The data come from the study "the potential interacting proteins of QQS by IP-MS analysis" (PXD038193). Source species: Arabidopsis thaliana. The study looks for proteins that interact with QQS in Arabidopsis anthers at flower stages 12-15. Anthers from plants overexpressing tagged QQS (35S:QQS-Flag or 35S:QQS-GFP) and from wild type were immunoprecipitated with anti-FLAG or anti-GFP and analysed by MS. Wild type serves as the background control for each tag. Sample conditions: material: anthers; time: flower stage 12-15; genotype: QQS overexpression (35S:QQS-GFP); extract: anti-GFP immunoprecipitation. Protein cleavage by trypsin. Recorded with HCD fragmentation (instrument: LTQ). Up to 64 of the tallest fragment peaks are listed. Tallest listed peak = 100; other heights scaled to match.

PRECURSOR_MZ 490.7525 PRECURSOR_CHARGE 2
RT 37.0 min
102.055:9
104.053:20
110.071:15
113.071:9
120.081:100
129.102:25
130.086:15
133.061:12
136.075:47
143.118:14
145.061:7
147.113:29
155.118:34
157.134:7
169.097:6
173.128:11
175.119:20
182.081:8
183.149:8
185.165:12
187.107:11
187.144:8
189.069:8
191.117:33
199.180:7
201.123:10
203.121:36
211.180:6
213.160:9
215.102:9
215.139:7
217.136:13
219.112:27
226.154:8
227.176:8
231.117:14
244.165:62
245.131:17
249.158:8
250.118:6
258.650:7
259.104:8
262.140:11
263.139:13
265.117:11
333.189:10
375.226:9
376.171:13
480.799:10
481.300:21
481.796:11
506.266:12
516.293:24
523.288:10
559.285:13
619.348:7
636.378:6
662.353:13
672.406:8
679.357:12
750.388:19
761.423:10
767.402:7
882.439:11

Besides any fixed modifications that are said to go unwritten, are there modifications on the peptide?
Negative.

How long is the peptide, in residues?
It has 8 residues.

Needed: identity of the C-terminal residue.
K, that is, lysine.

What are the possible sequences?
VMMIMIDK
Confidence: 99%

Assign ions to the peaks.
immonium M 104.053 | y1-H2O 129.102 | y1-NH3 130.086 | y1 147.113 | a2 203.121 | b2 231.117 | y2 262.140 | y3 375.226 | y4 506.266 | y5 619.348 | y6 750.388

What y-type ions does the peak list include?
y1, y2, y3, y4, y5 and y6.

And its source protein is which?
Large ribosomal subunit protein mL102 (rPPR5) (At2g37230, Q9ZUU3), residues 600 to 607 (other genes whose proteins hold it: 2).

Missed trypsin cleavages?
No site was missed.

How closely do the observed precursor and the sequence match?
Computed m/z 490.7525, giving 0.0 ppm error.